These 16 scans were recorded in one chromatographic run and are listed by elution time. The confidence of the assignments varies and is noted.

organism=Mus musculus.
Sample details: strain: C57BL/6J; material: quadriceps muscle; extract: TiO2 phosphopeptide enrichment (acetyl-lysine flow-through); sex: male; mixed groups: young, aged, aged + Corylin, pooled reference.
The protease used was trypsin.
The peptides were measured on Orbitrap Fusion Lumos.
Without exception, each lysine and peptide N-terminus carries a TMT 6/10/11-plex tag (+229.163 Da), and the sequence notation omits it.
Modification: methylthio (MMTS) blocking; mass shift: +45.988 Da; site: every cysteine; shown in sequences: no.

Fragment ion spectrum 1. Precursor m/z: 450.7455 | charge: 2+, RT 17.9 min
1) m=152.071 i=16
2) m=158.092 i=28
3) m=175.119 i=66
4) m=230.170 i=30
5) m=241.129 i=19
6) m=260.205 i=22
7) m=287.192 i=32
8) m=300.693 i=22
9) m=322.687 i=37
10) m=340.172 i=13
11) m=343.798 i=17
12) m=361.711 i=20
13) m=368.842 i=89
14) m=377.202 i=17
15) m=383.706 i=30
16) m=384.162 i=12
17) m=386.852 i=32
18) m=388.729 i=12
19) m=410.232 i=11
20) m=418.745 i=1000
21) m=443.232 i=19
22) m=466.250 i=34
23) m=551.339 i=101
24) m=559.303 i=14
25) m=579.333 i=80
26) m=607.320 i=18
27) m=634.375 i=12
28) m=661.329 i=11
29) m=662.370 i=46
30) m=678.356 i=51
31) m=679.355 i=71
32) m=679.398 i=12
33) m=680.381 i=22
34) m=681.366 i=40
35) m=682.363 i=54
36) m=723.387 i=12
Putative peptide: not identified

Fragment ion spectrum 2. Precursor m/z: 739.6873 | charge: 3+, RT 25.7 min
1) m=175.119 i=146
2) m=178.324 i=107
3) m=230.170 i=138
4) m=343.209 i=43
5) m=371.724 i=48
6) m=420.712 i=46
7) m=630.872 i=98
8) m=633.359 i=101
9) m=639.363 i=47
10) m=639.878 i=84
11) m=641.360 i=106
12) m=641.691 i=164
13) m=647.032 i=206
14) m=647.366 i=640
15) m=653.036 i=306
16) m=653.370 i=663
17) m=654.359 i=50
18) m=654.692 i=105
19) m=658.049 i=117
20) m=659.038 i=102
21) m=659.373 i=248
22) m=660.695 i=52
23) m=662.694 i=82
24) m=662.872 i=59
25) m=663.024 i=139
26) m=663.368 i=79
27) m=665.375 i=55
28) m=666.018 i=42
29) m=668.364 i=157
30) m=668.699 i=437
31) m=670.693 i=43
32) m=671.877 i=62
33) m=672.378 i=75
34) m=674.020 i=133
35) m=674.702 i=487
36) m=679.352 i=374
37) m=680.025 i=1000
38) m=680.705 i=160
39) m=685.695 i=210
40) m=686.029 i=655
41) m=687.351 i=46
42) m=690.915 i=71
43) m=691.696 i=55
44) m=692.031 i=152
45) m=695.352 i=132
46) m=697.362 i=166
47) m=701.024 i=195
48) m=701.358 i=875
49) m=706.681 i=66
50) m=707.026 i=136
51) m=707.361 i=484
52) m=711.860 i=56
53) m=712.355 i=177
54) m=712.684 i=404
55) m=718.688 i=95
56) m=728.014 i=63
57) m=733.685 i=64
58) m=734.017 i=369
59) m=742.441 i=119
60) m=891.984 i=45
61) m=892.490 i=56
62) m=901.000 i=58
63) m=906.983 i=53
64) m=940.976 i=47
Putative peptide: no confident match

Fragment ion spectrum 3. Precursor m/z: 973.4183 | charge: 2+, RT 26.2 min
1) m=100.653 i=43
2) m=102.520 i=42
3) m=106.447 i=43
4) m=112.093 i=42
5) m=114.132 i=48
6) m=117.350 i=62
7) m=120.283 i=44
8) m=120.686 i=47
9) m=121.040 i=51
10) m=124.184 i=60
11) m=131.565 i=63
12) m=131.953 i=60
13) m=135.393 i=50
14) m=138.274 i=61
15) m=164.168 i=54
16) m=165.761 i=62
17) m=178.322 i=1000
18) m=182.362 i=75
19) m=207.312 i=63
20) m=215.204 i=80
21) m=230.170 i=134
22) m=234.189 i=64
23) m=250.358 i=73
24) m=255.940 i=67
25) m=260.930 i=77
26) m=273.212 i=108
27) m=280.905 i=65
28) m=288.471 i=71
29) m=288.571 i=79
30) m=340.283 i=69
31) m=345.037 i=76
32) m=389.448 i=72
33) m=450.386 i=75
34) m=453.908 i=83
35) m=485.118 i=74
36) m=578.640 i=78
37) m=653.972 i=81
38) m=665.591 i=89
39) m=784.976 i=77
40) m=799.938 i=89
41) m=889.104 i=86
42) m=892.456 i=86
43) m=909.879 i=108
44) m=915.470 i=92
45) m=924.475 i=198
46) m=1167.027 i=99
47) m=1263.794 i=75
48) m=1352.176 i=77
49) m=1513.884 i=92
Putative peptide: no reliable match

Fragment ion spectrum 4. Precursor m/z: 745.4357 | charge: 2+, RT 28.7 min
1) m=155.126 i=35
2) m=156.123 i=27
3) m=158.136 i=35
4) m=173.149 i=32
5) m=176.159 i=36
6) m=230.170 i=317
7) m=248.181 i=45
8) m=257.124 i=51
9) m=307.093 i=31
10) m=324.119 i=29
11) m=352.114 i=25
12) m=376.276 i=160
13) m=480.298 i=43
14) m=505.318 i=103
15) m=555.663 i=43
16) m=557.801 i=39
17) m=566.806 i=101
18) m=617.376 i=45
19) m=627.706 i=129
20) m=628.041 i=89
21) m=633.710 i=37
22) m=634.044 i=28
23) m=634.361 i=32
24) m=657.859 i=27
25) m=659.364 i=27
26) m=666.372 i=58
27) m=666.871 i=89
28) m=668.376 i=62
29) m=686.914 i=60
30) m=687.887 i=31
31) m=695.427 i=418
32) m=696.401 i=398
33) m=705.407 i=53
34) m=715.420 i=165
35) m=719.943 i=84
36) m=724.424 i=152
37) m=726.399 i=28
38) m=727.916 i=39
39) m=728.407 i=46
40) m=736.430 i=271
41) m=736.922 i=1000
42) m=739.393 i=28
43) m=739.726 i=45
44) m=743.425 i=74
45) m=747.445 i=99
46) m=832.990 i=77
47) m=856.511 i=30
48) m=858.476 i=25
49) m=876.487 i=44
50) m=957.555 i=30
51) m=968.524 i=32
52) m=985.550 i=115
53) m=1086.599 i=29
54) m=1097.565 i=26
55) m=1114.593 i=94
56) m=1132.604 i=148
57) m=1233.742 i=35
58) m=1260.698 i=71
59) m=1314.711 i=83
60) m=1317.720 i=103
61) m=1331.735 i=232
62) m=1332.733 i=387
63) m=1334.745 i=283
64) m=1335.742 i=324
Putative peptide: LRDEIEEK 75%
Peaks accounted for:
230.170 whole tag
376.276 y1
505.318 y2
557.801 b7²⁺
634.361 y3
726.399 b4-NH3
736.430 prec-H2O²⁺
736.922 prec-NH3²⁺
743.425 b4
747.445 y4
856.511 b5
858.476 y5-H2O
876.487 y5
957.555 a6
968.524 b6-NH3
985.550 b6
1086.599 a7
1097.565 b7-NH3
1114.593 b7

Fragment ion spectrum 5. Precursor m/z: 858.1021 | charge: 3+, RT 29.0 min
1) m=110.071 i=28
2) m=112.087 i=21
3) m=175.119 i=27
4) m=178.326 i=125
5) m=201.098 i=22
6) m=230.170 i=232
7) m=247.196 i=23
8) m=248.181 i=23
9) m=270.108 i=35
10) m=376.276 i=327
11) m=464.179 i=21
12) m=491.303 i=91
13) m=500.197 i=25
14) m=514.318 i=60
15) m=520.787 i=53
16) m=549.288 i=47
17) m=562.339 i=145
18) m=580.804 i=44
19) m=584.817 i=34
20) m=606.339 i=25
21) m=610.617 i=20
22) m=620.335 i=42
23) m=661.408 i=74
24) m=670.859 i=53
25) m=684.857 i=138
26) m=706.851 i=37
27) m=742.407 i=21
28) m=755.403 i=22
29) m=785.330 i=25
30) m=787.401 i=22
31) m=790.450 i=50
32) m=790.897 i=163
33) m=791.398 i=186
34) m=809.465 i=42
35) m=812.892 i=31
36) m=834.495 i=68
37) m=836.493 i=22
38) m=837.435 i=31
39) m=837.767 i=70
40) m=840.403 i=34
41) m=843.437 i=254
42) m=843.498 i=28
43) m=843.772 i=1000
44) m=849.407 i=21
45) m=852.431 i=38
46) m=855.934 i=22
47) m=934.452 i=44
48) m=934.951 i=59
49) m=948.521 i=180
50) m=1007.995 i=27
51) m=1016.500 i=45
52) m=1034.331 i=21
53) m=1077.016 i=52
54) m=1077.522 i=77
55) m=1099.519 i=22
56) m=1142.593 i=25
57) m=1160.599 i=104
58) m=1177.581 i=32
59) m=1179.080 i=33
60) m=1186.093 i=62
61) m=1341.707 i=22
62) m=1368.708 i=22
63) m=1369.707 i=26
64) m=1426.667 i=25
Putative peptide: SLLSNMSTPHDPLQQS[+79.9663]RPVR 30%
Peaks accounted for:
110.071 immonium H
112.087 immonium R-NH3
175.119 y1
230.170 whole tag
580.804 y9²⁺
706.851 b11²⁺
840.403 y14-H2O²⁺
849.407 y14²⁺
852.431 prec-NH3³⁺
1142.593 b9-H2O
1160.599 b9

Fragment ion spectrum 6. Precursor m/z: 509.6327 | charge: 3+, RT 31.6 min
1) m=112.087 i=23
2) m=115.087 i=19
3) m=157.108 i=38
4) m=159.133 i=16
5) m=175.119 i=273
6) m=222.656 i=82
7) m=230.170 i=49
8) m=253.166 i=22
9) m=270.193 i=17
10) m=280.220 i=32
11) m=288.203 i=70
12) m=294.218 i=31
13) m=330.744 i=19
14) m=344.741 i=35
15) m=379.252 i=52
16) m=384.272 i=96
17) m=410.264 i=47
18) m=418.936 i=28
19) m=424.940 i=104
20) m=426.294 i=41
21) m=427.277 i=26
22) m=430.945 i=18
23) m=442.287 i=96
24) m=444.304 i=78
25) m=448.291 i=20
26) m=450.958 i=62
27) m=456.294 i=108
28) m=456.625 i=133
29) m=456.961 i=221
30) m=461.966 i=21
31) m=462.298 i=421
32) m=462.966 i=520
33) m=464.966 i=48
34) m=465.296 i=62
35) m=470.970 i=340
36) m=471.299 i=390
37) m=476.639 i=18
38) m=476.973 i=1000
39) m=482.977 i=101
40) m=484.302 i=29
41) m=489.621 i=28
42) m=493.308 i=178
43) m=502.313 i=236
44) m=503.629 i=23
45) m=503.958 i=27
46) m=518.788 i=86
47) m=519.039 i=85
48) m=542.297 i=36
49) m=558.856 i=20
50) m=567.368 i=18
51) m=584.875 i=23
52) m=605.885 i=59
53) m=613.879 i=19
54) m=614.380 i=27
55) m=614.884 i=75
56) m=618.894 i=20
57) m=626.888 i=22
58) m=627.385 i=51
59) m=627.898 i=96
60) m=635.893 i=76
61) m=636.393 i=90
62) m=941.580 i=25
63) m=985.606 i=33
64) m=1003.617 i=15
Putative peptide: KTS[+79.9663]LDLRR 55% / KT[+79.9663]SLDLRR 5%
Localization is not certain.
Peaks accounted for, taking the likeliest candidate:
112.087 immonium R-NH3
157.108 y1-H2O
175.119 y1
222.656 y3²⁺
230.170 whole tag
294.218 b1²⁺
344.741 b2²⁺
379.252 b3-H3PO4²⁺
426.294 y3-H2O
427.277 y3-NH3
444.304 y3
476.973 prec-H3PO4³⁺
493.308 b5-H3PO4²⁺
503.629 prec-H2O³⁺
503.958 prec-NH3³⁺
542.297 b5²⁺
627.898 b7-H3PO4²⁺
985.606 b5-H3PO4

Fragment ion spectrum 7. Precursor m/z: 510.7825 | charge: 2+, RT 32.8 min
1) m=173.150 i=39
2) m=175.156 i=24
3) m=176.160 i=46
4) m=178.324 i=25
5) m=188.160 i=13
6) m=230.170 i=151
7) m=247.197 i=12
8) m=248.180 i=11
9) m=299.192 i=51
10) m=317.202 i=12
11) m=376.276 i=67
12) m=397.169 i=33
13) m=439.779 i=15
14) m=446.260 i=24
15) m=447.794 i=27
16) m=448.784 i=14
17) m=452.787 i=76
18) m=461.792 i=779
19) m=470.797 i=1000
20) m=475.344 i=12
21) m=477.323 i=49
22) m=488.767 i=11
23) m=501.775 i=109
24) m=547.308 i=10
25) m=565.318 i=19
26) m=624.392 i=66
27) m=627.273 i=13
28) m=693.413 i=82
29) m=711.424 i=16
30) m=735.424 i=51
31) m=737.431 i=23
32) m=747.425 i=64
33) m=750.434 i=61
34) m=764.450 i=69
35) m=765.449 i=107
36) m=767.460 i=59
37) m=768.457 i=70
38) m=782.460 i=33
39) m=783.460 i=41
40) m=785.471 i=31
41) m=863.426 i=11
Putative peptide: not identified

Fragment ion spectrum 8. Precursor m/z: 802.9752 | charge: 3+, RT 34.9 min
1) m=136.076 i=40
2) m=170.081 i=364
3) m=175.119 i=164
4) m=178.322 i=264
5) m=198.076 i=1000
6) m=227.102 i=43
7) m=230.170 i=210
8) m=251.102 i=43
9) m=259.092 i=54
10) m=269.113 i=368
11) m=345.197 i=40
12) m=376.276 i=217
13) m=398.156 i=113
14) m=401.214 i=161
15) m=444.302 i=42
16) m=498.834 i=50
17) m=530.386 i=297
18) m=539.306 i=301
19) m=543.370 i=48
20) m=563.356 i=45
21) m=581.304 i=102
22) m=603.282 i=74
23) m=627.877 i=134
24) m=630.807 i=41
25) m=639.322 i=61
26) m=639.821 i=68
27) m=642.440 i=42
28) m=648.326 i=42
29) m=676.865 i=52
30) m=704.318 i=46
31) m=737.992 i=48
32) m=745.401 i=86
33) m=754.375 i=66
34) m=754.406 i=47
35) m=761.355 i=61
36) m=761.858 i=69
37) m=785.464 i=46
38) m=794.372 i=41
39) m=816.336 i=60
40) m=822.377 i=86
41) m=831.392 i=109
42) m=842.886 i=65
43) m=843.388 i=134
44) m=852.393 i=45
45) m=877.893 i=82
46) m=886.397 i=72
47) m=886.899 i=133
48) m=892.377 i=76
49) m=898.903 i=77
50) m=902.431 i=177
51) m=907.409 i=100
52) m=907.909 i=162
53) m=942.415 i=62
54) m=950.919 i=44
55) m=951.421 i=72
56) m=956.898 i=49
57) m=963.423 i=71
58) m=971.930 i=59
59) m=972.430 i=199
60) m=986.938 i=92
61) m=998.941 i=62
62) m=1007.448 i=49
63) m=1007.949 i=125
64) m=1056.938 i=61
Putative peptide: none found

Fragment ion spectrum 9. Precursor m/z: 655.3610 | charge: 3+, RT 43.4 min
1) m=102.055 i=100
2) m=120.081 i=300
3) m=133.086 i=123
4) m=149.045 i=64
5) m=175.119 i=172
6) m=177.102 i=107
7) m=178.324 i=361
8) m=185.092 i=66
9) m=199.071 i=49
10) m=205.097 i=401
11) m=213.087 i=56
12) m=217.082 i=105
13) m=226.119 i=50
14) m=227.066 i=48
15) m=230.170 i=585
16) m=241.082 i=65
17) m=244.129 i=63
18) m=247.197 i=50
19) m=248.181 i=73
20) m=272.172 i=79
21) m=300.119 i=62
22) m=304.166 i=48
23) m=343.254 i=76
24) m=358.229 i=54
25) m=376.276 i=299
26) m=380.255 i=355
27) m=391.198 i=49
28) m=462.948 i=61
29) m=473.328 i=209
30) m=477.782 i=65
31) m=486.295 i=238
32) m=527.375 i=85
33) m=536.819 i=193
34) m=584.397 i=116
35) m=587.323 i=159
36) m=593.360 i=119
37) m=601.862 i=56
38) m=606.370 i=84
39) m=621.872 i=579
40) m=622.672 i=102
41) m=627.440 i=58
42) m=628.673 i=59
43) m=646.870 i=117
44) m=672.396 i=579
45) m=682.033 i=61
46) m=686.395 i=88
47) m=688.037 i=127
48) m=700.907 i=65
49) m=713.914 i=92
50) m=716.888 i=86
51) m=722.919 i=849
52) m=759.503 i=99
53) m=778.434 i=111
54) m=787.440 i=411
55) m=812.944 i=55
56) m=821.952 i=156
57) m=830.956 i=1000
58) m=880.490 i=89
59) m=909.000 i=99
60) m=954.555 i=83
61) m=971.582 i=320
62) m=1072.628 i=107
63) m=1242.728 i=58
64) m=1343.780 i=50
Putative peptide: TDPAKTLGTSLCPR 45%
Peaks accounted for:
175.119 y1
230.170 whole tag
272.172 y2
477.782 b5-NH3²⁺
486.295 b5²⁺
536.819 b6²⁺
593.360 b7²⁺
621.872 b8²⁺
672.396 b9²⁺
954.555 b5-NH3
971.582 b5
1072.628 b6
1242.728 b8
1343.780 b9

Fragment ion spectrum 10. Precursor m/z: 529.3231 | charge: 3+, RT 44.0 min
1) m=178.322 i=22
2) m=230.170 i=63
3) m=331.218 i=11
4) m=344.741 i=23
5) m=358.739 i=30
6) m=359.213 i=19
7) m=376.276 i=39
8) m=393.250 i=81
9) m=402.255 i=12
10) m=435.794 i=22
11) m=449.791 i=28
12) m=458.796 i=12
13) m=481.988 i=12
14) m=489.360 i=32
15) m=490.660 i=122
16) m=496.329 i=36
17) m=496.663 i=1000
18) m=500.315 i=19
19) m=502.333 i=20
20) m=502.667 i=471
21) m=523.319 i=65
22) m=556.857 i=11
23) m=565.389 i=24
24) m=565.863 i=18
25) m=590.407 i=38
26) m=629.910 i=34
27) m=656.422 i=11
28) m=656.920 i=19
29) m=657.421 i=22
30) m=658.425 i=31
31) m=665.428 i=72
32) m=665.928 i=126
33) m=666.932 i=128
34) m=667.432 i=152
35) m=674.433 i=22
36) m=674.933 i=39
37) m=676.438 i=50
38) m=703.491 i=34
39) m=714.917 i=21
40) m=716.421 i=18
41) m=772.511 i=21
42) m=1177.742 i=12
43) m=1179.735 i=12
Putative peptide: EKS[+79.9663]LTLK 95%
Mods: phosphorylation on S3; Molecular formula: C60[13C]12H128N12[15N]3O21P; Calculated monoisotopic mass: 1584.9460 Da; Intensity explained: 50%; Cleavages seen: 6 of 6
Peaks accounted for:
230.170 whole tag
331.218 a1
358.739 b2²⁺
359.213 b1
376.276 y1
393.250 b3-H3PO4²⁺
449.791 b4-H3PO4²⁺
489.360 y2
496.663 prec-H3PO4³⁺
500.315 b5-H3PO4²⁺
523.319 prec-H2O³⁺
556.857 b6-H3PO4²⁺
565.389 y6-H3PO4²⁺
590.407 y3
703.491 y4
772.511 y5-H3PO4

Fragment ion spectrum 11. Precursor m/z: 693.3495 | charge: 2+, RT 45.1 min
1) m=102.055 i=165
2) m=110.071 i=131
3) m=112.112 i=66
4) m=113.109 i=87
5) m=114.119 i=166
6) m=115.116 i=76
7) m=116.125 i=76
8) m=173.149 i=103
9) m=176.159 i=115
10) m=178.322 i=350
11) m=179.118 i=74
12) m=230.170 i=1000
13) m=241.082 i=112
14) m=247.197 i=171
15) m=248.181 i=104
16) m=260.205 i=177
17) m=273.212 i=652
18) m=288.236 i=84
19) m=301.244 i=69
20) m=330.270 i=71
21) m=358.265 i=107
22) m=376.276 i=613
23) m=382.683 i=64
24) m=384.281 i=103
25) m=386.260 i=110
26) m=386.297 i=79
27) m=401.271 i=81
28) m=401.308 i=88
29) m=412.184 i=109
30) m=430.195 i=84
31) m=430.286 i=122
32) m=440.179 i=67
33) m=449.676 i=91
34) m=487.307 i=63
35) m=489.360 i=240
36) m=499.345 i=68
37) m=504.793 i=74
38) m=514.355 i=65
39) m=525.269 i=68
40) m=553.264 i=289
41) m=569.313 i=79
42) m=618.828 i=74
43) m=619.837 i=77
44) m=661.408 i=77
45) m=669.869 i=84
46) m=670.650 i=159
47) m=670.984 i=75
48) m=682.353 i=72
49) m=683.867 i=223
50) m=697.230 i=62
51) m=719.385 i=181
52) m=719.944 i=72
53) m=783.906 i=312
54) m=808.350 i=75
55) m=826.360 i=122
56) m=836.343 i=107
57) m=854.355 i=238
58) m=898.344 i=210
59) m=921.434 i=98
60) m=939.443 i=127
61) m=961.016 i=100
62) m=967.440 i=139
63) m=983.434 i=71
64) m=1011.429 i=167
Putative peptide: not identified

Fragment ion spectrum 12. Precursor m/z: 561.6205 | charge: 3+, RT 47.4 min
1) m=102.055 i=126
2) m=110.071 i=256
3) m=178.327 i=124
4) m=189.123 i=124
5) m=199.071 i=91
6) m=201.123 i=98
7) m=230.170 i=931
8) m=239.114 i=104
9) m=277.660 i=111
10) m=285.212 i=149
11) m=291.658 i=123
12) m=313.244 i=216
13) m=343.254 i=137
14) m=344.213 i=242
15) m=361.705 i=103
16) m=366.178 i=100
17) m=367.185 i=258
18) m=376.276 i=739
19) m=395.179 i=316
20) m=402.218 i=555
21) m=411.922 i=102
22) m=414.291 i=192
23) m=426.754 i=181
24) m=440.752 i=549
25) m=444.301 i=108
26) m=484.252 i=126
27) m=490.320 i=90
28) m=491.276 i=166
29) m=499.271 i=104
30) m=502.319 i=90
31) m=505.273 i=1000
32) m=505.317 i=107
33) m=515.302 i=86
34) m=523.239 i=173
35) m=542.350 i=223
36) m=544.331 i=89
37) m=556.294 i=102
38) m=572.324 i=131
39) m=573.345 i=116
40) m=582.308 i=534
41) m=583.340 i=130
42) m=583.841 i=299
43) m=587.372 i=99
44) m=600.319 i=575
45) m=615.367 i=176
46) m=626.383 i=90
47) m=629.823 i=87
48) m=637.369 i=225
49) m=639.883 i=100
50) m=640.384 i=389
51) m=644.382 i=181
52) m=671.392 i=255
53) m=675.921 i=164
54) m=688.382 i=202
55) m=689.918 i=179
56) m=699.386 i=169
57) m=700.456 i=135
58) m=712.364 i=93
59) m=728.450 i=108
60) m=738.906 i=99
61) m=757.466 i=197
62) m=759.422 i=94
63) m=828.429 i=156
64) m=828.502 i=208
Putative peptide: none found

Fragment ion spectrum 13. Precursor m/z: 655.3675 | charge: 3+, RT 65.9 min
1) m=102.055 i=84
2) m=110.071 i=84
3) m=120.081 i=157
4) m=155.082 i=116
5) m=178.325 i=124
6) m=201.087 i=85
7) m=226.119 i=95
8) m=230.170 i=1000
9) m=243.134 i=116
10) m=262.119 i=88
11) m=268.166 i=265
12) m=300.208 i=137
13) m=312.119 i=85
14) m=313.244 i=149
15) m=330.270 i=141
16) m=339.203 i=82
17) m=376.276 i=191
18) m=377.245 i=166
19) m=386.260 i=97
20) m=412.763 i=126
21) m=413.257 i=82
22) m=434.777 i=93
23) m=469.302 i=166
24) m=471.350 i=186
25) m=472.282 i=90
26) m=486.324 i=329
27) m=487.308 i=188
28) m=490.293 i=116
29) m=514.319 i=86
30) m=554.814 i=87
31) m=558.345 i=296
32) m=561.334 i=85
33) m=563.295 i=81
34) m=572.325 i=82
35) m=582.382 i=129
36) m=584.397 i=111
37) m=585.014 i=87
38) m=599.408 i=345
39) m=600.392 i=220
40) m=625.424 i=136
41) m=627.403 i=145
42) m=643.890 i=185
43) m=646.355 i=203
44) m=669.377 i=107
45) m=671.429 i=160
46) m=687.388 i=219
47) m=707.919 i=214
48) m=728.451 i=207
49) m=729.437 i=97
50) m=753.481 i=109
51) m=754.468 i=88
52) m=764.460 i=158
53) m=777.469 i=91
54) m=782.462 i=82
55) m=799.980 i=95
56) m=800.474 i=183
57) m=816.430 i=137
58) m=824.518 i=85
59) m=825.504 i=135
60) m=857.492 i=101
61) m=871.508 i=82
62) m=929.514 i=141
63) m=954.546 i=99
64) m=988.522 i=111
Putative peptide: not identified

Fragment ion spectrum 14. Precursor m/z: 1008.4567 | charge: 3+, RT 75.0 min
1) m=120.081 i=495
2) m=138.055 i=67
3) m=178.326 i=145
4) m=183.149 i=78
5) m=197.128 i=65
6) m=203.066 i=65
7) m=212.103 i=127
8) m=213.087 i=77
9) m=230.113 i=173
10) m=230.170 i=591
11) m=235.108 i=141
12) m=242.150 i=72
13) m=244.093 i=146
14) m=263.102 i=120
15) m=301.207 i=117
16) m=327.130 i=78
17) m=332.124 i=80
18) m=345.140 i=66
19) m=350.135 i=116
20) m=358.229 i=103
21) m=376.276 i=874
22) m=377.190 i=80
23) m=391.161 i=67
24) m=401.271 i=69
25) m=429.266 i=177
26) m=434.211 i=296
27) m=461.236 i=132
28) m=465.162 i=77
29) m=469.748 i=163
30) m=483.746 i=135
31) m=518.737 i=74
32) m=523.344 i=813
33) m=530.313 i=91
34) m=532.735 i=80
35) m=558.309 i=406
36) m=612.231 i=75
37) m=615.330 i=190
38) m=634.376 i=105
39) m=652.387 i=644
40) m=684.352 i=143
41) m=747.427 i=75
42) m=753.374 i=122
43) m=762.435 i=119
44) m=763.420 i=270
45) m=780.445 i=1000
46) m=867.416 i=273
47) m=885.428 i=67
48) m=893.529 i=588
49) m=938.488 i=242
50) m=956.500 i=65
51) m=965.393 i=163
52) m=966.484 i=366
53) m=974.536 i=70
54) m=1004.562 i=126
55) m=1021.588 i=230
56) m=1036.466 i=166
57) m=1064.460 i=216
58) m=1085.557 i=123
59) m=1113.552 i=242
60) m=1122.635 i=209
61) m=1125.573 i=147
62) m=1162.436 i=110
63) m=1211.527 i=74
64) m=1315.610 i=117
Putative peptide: none found

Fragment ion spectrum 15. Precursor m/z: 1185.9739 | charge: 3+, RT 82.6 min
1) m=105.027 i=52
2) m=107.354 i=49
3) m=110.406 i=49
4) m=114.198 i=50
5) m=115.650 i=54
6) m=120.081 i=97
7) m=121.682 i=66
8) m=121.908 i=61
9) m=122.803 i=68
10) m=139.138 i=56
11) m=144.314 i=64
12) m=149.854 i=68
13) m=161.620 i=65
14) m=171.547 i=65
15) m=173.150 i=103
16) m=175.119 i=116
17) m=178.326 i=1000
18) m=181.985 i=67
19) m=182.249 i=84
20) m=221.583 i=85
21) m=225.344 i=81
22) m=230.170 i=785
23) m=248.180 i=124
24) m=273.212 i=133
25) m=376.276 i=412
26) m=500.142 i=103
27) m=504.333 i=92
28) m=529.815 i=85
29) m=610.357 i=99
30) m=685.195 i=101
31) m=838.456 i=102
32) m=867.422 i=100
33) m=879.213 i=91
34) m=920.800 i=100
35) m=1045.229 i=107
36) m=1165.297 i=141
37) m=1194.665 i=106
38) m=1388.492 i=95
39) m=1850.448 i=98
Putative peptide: no peptide assigned

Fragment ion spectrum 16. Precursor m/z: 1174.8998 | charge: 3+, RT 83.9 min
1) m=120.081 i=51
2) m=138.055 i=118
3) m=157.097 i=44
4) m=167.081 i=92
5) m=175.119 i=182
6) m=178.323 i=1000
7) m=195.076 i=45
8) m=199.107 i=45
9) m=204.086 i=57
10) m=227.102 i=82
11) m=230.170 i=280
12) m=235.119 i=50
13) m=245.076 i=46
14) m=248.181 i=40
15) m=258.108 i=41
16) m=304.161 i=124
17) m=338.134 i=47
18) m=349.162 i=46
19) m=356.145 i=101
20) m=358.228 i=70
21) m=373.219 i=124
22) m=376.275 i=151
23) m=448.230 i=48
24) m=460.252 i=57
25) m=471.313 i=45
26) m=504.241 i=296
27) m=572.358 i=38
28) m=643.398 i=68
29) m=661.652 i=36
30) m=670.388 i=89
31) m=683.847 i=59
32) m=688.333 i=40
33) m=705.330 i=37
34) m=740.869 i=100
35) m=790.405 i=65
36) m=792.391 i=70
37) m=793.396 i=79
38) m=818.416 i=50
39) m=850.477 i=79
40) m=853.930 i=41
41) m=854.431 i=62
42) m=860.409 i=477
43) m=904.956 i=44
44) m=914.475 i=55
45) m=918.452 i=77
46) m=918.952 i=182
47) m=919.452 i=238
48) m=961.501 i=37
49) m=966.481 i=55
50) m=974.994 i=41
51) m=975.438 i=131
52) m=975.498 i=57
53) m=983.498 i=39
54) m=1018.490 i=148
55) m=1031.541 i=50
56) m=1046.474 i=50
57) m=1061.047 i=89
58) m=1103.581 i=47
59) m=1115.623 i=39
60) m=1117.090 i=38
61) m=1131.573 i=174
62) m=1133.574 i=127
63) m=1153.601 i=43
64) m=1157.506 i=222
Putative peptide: no confident match